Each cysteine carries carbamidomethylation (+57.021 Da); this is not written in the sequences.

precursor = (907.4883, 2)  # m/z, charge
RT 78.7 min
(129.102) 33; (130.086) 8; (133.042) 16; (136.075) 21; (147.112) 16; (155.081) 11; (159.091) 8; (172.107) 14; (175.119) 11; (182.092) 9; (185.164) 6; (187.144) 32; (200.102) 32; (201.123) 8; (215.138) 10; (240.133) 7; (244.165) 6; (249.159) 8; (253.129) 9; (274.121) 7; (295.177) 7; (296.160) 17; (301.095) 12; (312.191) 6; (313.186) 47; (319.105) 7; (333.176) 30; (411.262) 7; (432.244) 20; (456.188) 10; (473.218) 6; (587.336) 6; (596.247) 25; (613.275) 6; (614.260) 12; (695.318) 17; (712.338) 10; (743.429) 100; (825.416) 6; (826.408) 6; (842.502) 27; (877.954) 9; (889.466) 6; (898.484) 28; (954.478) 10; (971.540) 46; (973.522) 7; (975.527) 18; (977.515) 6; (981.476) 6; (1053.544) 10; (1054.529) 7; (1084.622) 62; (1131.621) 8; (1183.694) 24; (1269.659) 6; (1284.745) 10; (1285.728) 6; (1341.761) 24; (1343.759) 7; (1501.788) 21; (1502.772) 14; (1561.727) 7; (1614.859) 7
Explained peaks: y1 (147.112), y3 (333.176), y4 (432.244), y7 (743.429), y8 (842.502), y9 (971.540), y10 (1084.622), y11 (1183.694), y12 (1284.745), y13 (1341.761), y14 (1501.788), y15 (1614.859), b2 (200.102), b3 (313.186), b4 (473.218), b12 (1269.659), y1-H2O (129.102), y1-NH3 (130.086), b2-H2O (182.092), b3-H2O (295.177), b3-NH3 (296.160), b4-NH3 (456.188), b6-H2O (613.275), b6-NH3 (614.260), b7-H2O (712.338), b8-NH3 (826.408), b9-H2O (954.478), b10-H2O (1053.544), b10-NH3 (1054.529), a2 (172.107), precursor-H2O 2+ (898.484), internal TL-CO (187.144), internal TV (201.123), internal TL (215.138), internal LC (274.121), internal CGT-H2O (301.095), internal PTL (312.191), internal CGT (319.105), internal VPTL (411.262), imm C(cam) (133.042)
Sequences that fit:
- QALCGTVIEVPTLVGEK (confidence 99%)
Modifications: only the fixed ones; Elemental formula: C79H136N20O26S; Calculated monoisotopic mass: 1812.9655 Da; Matched intensity: 77%; Backbone bonds with an ion: 13 of 16; From protein: J domain-containing protein (A0A7M7IRE2); Location: 285-301; Protein's organism: Nasonia vitripennis; Precursor neutral mass: 1812.962 Da; Residues the ladder does not order: Q1-A2, P11-T12, G15-E16

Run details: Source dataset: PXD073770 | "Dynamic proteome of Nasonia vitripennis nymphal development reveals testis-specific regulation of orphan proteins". In terms of species, the sample is from Nasonia vitripennis. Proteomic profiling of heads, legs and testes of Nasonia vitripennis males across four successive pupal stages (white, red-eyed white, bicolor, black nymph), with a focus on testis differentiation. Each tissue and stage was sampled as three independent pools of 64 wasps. The digesting enzyme was trypsin. The data come from Q Exactive HF.